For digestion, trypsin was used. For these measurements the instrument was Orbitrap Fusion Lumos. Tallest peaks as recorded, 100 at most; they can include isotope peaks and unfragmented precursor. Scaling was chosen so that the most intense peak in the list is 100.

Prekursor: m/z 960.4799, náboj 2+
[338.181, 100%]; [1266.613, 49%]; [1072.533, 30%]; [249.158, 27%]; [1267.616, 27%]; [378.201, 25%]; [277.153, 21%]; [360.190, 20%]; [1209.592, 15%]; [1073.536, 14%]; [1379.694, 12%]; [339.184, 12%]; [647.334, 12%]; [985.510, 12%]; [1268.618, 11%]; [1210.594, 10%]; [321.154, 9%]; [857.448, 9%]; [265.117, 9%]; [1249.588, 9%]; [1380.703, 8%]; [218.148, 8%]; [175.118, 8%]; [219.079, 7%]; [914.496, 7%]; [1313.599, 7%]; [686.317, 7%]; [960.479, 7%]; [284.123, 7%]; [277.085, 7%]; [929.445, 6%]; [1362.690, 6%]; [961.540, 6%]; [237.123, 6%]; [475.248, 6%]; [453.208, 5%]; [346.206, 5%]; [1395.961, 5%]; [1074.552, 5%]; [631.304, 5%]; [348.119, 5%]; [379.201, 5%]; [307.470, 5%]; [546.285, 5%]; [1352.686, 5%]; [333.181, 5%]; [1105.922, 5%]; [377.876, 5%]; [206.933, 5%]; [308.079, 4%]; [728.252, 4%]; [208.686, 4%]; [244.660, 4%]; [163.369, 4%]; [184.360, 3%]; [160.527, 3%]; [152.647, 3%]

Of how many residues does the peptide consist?
The peptide is 15 residues long.

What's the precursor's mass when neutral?
The value is 1918.945 Da, the product of (m/z − 1.00728) and 2.

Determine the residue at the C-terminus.
R, that is, arginine.

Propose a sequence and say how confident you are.
1. YLTYLGHSQYLKDYR [0.99]

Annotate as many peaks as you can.
175.118 (y1); 338.181 (y2); 453.208 (y3); 857.448 (y6); 985.510 (y7); 1072.533 (y8); 1209.592 (y9); 1266.613 (y10); 1379.694 (y11); 277.153 (b2); 378.201 (b3); 321.154 (y2-NH3); 1249.588 (y10-NH3); 360.190 (b3-H2O); 249.158 (a2); 960.479 (parent^2); 237.123 (internal-TY-CO); 265.117 (internal-TY); 339.184 (y2+i); 379.201 (b3+i); 1073.536 (y8+i); 1210.594 (y9+i); 1267.616 (y10+i); 1268.618 (y10+2i); 1380.703 (y11+i)